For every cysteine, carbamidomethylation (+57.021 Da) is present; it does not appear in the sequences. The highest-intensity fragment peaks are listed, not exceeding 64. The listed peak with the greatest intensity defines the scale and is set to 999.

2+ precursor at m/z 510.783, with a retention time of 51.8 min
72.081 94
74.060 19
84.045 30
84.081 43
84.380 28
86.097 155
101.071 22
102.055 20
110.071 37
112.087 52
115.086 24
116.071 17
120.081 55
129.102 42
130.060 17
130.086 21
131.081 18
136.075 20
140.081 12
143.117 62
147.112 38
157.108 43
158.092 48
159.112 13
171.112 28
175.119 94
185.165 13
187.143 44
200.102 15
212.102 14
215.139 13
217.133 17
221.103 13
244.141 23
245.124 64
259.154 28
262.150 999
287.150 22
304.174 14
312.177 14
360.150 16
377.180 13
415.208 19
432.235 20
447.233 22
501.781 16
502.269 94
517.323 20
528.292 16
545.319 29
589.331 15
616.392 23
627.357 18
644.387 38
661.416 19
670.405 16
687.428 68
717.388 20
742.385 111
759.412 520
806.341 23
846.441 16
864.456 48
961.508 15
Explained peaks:
72.081,immonium V
84.045,immonium Q-NH3
86.097,immonium L/I
101.071,immonium Q
112.087,immonium R-NH3
120.081,immonium F
157.108,y1-H2O
158.092,y1-NH3
175.119,y1
244.141,y2-H2O
245.124,y2-NH3
262.150,y2
287.150,b2-NH3
304.174,b2
360.150,y3-NH3
377.180,y3
415.208,b3-NH3
432.235,b3
501.781,prec-H2O++
502.269,prec-NH3++
517.323,a4
528.292,b4-NH3
545.319,b4
589.331,y5
616.392,a5
627.357,b5-NH3
644.387,b5
717.388,y6
742.385,b6-NH3
759.412,b6
846.441,b7
864.456,y7
Matches:
#1 RFQLVDSR | secure
Mods: none
Calculated mass: 1019.5512 Da
Matched intensity: 78%
Source protein: Thiosulfate sulfurtransferase (Tst, P52196)
Species: Mus musculus
Observed mass: 1019.551 Da
Order not fixed by the main ion series: none

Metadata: The analysed material came from Mus musculus. The sample: genotype: wild type. For digestion, trypsin was used. Measured on Q Exactive Plus (HCD).